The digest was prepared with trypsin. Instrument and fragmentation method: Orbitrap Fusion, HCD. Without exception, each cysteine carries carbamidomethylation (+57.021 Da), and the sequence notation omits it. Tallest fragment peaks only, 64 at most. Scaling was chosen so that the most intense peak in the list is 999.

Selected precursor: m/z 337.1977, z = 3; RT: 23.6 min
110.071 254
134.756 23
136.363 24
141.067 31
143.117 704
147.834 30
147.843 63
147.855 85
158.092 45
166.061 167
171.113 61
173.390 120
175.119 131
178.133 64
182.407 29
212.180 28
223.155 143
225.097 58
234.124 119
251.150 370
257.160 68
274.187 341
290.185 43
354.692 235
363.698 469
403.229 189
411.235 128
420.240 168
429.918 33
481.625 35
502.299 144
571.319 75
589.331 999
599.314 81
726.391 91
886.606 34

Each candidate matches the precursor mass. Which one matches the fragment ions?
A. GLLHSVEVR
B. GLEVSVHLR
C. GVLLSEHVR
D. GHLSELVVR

Option: A; peptide: GLLHSVEVR. Matched b and y fragment ions: 9 for A, 3 for B, 2 for C and 2 for D.

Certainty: near certain
Matched peaks: 110.071 is immonium H, 143.117 is a2, 158.092 is y1-NH3, 171.113 is b2, 175.119 is y1, 223.155 is internal LH-CO, 225.097 is internal HS, 251.150 is internal LH, 257.160 is y2-NH3, 274.187 is y2, 354.692 is y6-H2O++, 363.698 is y6++, 403.229 is y3, 411.235 is y7-H2O++, 420.240 is y7++, 502.299 is y4, 571.319 is y5-H2O, 589.331 is y5, 726.391 is y6